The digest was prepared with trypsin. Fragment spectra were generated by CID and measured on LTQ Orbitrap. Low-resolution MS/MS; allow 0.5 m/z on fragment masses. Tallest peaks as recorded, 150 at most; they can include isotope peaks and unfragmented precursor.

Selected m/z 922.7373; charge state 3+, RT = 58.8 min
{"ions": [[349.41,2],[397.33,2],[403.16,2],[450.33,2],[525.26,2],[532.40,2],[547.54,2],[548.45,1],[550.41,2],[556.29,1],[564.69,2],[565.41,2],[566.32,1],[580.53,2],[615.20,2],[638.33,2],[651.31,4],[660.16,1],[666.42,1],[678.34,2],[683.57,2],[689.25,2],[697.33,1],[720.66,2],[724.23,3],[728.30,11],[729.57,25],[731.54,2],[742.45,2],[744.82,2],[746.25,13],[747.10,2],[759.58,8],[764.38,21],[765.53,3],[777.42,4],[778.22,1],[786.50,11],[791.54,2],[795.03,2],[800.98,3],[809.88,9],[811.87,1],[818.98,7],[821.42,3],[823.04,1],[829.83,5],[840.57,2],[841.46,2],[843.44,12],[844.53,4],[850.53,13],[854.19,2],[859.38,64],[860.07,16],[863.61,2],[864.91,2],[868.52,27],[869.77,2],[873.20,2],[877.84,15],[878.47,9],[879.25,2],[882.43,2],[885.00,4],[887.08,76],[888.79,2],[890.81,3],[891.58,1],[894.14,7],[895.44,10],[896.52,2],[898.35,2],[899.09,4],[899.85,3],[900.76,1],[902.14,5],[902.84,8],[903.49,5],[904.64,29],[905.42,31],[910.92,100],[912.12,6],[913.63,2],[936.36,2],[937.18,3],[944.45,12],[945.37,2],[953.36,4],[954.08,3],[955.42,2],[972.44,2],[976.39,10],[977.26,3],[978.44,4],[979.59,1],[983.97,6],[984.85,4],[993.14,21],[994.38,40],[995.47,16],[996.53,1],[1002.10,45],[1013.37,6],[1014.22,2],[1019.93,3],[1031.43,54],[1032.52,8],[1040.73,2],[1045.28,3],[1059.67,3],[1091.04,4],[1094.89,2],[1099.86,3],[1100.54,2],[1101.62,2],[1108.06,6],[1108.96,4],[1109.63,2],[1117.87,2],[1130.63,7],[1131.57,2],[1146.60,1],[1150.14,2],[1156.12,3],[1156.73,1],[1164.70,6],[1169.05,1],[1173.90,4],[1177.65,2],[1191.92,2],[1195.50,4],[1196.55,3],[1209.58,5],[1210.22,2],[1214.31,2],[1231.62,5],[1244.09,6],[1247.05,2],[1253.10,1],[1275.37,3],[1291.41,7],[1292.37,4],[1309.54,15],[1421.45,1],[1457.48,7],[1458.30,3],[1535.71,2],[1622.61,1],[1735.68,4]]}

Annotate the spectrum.
565.41 -> y5, 728.30 -> y6 +Y, 843.44 -> y7 +D, 944.45 -> y8 +T, 1031.43 -> y9 +S, 1130.63 -> y10 +V, 1231.62 -> y11 +T, 729.57 -> y13^2+ +PE, 786.50 -> y14^2+ +N, 887.08 -> y16^2+ +NS, 1002.10 -> y18^2+ +MV, 651.31 -> b6, 764.38 -> b7 +I, 895.44 -> b8 +M, 994.38 -> b9 +V, 1195.50 -> b11 +NS, 1309.54 -> b12 +N, 1535.71 -> b14 +PE, 818.98 -> b15^2+ +T, 868.52 -> b16^2+ +V, 1019.93 -> b19^2+ +STD, 1209.58 -> b22^2+ +YDT, 877.84 -> y16-18^2+, 993.14 -> y18-18^2+, 976.39 -> b9-18, 809.88 -> b15-18^2+, 859.38 -> b16-18^2+, 902.84 -> b17-18^2+, 765.53 -> b7 M+1, 844.53 -> y7 M+1, 896.52 -> b8 M+1, 945.37 -> y8 M+1, 977.26 -> b9-18 M+1, 995.47 -> b9 M+1, 1032.52 -> y9 M+1, 1131.57 -> y10 M+1, 1196.55 -> b11 M+1

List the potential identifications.
EAGYETIMVNSNPETVSTDYDTSDK (confidence 99%)

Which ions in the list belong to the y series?
y5, y6, y7, y8, y9, y10, y11, y13, y14, y16 and y18.